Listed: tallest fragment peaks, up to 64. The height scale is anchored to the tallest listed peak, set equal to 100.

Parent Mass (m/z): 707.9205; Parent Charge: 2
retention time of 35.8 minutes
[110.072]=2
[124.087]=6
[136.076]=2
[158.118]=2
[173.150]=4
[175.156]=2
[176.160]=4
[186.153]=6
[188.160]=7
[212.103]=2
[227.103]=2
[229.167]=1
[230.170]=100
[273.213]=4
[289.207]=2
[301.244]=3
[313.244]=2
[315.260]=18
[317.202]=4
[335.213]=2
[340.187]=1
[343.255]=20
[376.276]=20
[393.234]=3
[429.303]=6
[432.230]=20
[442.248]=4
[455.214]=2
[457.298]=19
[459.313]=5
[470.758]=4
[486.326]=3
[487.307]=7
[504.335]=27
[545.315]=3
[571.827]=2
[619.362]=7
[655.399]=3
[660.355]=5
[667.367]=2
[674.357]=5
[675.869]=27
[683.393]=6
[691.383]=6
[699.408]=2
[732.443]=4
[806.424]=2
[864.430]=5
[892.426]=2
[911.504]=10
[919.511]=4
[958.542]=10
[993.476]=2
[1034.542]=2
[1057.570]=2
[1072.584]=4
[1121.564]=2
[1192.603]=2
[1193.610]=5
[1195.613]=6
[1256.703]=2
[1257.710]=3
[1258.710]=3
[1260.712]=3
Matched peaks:
* 376.28 = y1 +K[+229.1629]
* 504.34 = y2 +Q
* 619.36 = y3 +N[+0.9840]
* 732.44 = y4 +L
* 958.54 = y6 +PE
* 1072.58 = y7 +N
* 343.26 = b1 +[+229.1629]-I
* 457.30 = b2 +N
* 683.39 = b4 +PE
* 911.50 = b6 +LN[+0.9840]
* 486.33 = y2-H2O
* 487.31 = y2-NH3
* 315.26 = a1
* 429.30 = a2
* 655.40 = a4
* 699.41 = prec-NH3^2
* 340.19 = PEL internal
* 455.21 = PELN[+0.9840] internal
* 230.17 = whole tag
Ranked matches:
- [+229.1629]-INPELN[+0.9840]QK[+229.1629] (0.99)
Modified residues: a TMT 6/10/11-plex tag on the N-terminus, deamidation on N6 and a TMT 6/10/11-plex tag on K8
Molecular formula: C57[13C]8H109N13[15N]2O19
Monoisotopic mass: 1413.8233 Da
Share of listed intensity explained: 59%
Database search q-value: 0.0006
Neutral mass: 1413.826 Da
Order not shown by the fragments: P3-E4

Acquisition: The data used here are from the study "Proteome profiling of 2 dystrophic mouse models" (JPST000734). The sample was obtained from Mus musculus. Recorded for this sample: strain: C57BL/6 background; material: tibialis anterior muscle; health: mixed: healthy and Duchenne muscular dystrophy models; time: 80 weeks of age; multiplexed genotypes: wild type, mdx, mdx52 (3 mice each); fraction: IEF fraction 43. Proteolysis: trypsin. MS/MS on Q Exactive, fragmentation by HCD.